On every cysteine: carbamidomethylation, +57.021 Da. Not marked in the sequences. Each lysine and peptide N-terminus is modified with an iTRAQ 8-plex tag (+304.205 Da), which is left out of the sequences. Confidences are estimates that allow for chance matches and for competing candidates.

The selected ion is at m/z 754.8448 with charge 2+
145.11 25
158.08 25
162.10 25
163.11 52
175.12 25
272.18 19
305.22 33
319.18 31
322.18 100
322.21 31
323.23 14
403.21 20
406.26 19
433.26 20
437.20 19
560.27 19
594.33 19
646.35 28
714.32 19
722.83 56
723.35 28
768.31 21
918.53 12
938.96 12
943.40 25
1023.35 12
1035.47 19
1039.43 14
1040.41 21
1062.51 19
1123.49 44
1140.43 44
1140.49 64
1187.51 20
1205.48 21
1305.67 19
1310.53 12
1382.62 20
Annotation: 322.18 is y2+; 722.83 is precursor-CH4SO++; 1123.49 is b8-CH4SO+; 723.35 is b4-H2O+; 175.12 is y1+; 768.31 is y6+; 1187.51 is b8+; 406.26 is b1+; 594.33 is b3+
ID: TGMM[+15.9949]DTDDFR, probability 85% / TGM[+15.9949]MDTDDFR, probability 5%
Localization is not certain.
Mods: oxidation on M4
Elemental formula: C54[13C]7H97N16[15N]O23S2
Calculated monoisotopic mass: 1507.6590 Da
Precursor error: +10.6 ppm
Intensity explained: 32%
Cleavages seen: 5 of 9
Protein: Actinin alpha 1 (ACTN1, A0ABI8ADT8)
Taxon: Felis catus
Observed mass: 1507.675 Da
Order not fixed by the main ion series: G2-M3, D5-D8

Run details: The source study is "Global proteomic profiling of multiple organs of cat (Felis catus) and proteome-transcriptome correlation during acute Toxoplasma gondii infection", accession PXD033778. The sample under study is from Felis catus. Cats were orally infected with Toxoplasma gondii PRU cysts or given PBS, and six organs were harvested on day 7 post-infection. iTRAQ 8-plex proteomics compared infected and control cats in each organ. Sample details: time: 7 days post-infection. Cleavage enzyme: trypsin. Acquired on TripleTOF 5600.